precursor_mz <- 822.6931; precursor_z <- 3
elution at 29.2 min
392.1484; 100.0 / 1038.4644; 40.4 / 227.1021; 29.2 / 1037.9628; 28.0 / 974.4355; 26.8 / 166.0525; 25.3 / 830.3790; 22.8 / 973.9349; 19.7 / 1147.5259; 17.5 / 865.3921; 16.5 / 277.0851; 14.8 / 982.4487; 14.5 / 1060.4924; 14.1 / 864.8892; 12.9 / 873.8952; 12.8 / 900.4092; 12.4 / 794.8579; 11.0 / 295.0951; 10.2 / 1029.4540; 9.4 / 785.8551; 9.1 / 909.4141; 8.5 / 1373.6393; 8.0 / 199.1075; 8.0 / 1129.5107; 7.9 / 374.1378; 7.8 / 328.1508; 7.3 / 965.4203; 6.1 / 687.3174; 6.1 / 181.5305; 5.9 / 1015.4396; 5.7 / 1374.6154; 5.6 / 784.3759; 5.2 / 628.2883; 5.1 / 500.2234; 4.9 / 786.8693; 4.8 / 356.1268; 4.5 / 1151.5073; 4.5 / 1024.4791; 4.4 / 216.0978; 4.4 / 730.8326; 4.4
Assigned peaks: 166.0525 -> y1; 295.0951 -> y2; 392.1484 -> y3; 216.0978 -> b2; 500.2234 -> b4; 628.2883 -> b5; 784.3759 -> b6; 1060.4924 -> b8; 1147.5259 -> b9; 1373.6393 -> b11; 687.3174 -> b11++; 730.8326 -> b12++; 794.8579 -> b13++; 830.3790 -> b14++; 873.8952 -> b15++; 909.4141 -> b16++; 973.9349 -> b17++; 1037.9628 -> b18++; 277.0851 -> y2-H2O; 328.1508 -> y3-CH4SO; 374.1378 -> y3-H2O; 1129.5107 -> b9-H2O; 785.8551 -> b13-H2O++; 864.8892 -> b15-H2O++; 865.3921 -> b15-NH3++; 900.4092 -> b16-H2O++; 965.4203 -> b17-NH3++; 1029.4540 -> b18-NH3++; 199.1075 -> internal-PE-CO; 227.1021 -> internal-PE; 974.4355 -> b17++ iso1; 1038.4644 -> b18++ iso1
Proposed sequence: TNFHQRFESPESQASAEQPEM(+15.99) (prob. 99%)
Mass error: +0.9 ppm; Backbone bonds with an ion: 16 of 20; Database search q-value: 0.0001; Taxon: Homo sapiens; Neutral mass: 2465.057 Da

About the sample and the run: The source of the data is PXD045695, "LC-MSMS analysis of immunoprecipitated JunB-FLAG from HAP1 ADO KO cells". The sample analysed here came from Homo sapiens. Experimental condition: strain: HAP1; material: cells; genotype: ADO knockout, transfected with JUNB-FLAG plasmid; health: chronic myelogenous leukemia derived cell line; treatment: non-targeting control siRNA; dose: 25 nM siRNA; medium: IMDM; extract: JUNB-FLAG immunoprecipitation (Flag-Trap), Arg-C digest. The mass spectrometer used was Orbitrap Eclipse, with HCD as the fragmentation method.